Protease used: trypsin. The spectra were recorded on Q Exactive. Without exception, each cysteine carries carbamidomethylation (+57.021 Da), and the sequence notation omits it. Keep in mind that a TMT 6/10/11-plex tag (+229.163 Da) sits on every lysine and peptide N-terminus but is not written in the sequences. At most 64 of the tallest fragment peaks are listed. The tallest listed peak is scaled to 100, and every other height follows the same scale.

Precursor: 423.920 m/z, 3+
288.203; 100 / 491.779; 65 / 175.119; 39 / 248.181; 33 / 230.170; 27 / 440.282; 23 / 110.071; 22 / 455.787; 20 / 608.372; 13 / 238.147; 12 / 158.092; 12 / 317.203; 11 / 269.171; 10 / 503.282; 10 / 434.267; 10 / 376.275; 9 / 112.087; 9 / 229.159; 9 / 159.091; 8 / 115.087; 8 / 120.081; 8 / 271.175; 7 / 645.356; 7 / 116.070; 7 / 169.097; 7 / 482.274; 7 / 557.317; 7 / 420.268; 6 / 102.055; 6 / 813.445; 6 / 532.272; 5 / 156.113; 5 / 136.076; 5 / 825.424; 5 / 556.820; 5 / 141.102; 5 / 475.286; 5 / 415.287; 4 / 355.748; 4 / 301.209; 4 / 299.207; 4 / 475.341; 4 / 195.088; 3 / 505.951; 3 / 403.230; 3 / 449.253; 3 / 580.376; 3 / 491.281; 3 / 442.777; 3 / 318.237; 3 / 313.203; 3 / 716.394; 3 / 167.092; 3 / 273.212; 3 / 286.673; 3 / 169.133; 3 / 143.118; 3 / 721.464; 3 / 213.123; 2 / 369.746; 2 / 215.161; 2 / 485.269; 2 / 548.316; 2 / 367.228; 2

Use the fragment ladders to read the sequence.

Precursor: m/z 423.920; charge: 3+; neutral mass: 1268.738 Da.

y series, C-terminal end first, starting from the mass of water plus a proton (19.018):
y1 175.119: +156.101 = R
y2 288.203: +113.084 = L/I
y3 403.230: +115.027 = D
y4 532.272: +129.042 = E
y5 645.356: +113.084 = L/I
y6 716.394: +71.038 = A
y7 813.445: +97.051 = P
From the last y ion to the whole peptide (MH+): 456.30 = a mass that would fit A + R, or L/I + N, or Q + V, after taking off the terminal +229.16

These steps get as far as <gap 456.30>PALEDLR, leaving the gaps open. Read L as L or I.

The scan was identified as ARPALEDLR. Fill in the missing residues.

456.30 = (tmt)-AR (calculated 456.301)
The whole peptide comes to 1268.740 Da, against 1268.738 measured.

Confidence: almost certain, 99%
Explained peaks: 102.055 = immonium E, 112.087 = immonium R-NH3, 141.102 = internal PA-CO, 158.092 = y1-NH3, 169.097 = internal PA, 175.119 = y1, 229.159 = b2 2+, 230.170 = tag ion, 269.171 = b3-NH3 2+, 271.175 = y2-NH3, 273.212 = a1, 288.203 = y2, 301.209 = b1, 313.203 = b4 2+, 369.746 = b5 2+, 403.230 = y3, 434.267 = b6 2+, 440.282 = b2-NH3, 491.779 = b7 2+, 532.272 = y4, 548.316 = b8 2+, 608.372 = b4-NH3, 645.356 = y5, 716.394 = y6, 813.445 = y7